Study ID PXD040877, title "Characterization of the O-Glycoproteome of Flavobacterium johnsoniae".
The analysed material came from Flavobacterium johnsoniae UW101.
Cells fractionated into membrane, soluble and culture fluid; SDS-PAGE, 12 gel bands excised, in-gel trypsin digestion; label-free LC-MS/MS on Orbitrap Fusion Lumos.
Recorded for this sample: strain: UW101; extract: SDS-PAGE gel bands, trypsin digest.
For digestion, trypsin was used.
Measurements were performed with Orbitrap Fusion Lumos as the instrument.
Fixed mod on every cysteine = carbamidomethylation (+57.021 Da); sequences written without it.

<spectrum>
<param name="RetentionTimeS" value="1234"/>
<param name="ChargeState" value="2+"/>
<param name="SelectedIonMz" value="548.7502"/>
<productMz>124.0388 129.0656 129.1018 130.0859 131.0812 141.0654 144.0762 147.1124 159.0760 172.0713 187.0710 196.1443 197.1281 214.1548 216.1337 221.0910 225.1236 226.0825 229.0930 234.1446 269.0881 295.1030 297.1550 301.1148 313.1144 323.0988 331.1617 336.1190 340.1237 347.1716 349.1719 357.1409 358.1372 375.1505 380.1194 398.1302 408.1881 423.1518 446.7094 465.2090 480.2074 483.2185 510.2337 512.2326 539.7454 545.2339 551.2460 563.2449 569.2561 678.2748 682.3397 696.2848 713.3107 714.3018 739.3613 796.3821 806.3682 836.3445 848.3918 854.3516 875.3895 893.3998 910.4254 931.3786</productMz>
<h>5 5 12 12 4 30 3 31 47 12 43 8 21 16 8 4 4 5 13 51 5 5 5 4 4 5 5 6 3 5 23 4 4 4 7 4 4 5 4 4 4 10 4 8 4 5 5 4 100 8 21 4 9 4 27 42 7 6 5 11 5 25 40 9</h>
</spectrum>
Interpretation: GENGGIGYDSK
Estimated probability: 0.99
Other candidates: nothing close
Modifications: none
Elemental formula: C45H69N13O19
Theoretical neutral mass: 1095.4833 Da
Error: +2.4 ppm
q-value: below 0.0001
Organism: Flavobacterium johnsoniae
Residues whose order the peaks leave open: G1-E2
Fragment assignments: 569.2561 y5 | 234.1446 y2 | 159.0760 a2 | 187.0710 b2 | 796.3821 y8 | 910.4254 y9 | 147.1124 y1 | 739.3613 y7 | 893.3998 y9-NH3 | 349.1719 y3 | 682.3397 y6 | 229.0930 int. NGG | 172.0713 int. NG | 130.0859 y1-NH3 | 129.1018 y1-H2O | 216.1337 y2-H2O | 512.2326 y4 | 336.1190 int. GYD | 423.1518 int. GYDS | 331.1617 y3-H2O | 551.2460 y5-H2O | 301.1148 b3 | 446.7094 y9-H2O(2+) | 358.1372 b4 | 510.2337 b6-H2O | 221.0910 int. GY | 539.7454 p-H2O(2+) | 398.1302 b5-NH3 | 340.1237 b4-H2O | 144.0762 int. NG-CO